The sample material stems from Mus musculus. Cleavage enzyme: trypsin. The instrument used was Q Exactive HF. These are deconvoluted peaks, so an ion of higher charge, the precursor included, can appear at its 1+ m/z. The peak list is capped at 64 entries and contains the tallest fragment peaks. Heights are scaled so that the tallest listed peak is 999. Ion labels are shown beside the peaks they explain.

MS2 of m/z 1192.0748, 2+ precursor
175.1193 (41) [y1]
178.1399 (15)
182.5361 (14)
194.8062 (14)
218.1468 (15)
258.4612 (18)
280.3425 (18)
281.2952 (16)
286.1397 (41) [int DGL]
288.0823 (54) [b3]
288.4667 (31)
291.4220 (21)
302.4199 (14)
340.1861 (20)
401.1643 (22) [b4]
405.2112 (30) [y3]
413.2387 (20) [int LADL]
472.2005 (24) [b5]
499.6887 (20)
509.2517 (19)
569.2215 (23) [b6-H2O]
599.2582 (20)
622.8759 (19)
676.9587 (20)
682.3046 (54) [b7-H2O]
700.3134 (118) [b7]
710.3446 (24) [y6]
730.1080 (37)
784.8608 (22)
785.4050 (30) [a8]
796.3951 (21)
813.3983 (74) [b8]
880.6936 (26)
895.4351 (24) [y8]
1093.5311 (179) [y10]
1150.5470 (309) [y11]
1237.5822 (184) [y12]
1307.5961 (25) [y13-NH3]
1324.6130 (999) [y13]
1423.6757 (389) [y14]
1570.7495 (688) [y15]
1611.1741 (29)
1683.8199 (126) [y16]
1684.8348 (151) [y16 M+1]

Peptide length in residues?
It has 23 residues.

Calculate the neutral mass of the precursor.
Applying (m/z − 1.00728) × 2 yields 2382.135 Da.

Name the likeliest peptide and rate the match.
DDGLADLLFVSSGPTNASAFTER (very strong, 99%)

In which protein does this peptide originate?
Microtubule-associated protein 4 (Map4, P27546), residues 146 to 168.

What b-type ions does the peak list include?
b3, b4, b5, b7 and b8.

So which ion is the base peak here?
The ion at m/z 1324.6130 is y13, corresponding to the last 13 residues (SSGPTNASAFTER), charge 1+.

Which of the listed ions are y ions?
y1, y3, y6, y8, y10, y11, y12, y13, y14, y15 and y16.